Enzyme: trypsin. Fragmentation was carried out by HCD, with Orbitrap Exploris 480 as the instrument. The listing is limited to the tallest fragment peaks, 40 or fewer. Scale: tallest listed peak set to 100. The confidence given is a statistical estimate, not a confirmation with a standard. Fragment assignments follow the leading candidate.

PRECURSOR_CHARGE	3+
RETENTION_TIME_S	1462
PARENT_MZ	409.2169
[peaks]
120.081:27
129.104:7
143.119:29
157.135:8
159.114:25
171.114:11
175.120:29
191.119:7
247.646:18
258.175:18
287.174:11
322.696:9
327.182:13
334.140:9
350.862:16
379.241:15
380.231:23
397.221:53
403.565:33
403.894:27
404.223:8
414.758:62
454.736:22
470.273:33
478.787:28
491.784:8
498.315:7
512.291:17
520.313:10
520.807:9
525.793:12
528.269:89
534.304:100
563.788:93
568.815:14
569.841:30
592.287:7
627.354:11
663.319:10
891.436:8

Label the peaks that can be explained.
  175.120 y1
  247.646 y3 2+
  397.221 y6 2+
  454.736 y7 2+
  528.269 y8 2+
  563.788 y9 2+
  171.114 b2
  592.287 y4-NH3
  663.319 y5-NH3
  891.436 y7-NH3
  143.119 a2
  334.140 AFD internal
  120.081 immonium F

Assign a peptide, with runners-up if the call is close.
- VAFDLADRYR (99%)